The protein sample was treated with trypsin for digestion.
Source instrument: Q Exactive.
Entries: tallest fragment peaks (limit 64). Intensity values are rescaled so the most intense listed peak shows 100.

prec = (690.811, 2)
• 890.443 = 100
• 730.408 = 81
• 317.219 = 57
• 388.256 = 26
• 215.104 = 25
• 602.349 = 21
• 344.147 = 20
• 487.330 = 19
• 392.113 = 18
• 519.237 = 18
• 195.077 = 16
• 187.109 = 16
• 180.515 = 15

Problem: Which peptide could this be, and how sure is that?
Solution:
#1 VDEM[+15.9949]C[+57.0215]GAN[+0.9840]VAGLK (prob. 0.98)

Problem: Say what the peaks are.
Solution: {"y3": 317.219, "y4": 388.256, "y5": 487.330, "y6": 602.349, "y8": 730.408, "y9": 890.443, "y10^2+": 519.237, "b2": 215.104, "b3": 344.147, "a2": 187.109, "internal DEM[+15.9949]": 392.113}

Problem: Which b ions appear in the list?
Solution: b2 and b3.